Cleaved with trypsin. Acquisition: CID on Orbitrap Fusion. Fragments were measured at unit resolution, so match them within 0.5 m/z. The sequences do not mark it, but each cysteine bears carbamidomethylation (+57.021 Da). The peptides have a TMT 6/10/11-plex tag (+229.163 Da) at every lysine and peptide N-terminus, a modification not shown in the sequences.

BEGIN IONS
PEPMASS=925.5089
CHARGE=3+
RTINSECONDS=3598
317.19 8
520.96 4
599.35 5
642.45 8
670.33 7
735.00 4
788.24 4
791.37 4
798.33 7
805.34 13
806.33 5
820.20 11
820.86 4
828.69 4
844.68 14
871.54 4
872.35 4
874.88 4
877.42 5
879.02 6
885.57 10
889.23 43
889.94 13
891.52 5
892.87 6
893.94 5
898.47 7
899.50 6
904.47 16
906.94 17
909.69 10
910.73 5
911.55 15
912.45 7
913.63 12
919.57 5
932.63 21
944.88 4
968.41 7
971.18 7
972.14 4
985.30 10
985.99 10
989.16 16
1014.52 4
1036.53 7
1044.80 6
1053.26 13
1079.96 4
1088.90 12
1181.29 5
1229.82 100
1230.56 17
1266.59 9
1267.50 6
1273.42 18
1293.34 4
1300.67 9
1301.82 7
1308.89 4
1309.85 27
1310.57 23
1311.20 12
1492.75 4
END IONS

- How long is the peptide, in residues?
  The peptide is 25 residues long.

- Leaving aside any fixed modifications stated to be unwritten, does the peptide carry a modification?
  No reportable modification.

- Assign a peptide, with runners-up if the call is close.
  SPGQAQLGPQLGQPQPRPPPQGGPR
Estimated probability: 99%

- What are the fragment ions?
  805.34: y8 | 735.00: y14²⁺ | 791.37: y15²⁺ +L | 904.47: y17²⁺ +PQ | 932.63: y18²⁺ +G | 989.16: y19²⁺ +L | 1053.26: y20²⁺ +Q | 1088.90: y21²⁺ +A | 1181.29: y23²⁺ +GQ | 1229.82: y24²⁺ +P | 820.20: y24³⁺ | 317.19: b1 +S | 599.35: b4 +PGQ | 670.33: b5 +A | 798.33: b6 +Q | 911.55: b7 +L | 968.41: b8 +G | 985.99: b17²⁺ | 1300.67: b24²⁺ | 1266.59: y12-NH3 | 898.47: b16-H2O²⁺ | 642.45: y12²⁺ or a5 | 919.57: precursor-H2O³⁺ | 806.33: y8 M+1 | 912.45: b7 M+1 | 1267.50: y12-NH3 M+1

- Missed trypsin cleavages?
  No missed sites.

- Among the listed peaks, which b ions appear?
  b1, b4, b5, b6, b7, b8, b17 and b24.

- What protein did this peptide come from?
  Synapsin-3 (SYN3, O14994), residues 419 to 443.

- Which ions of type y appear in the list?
  y8, y14, y15, y17, y18, y19, y20, y21, y23 and y24.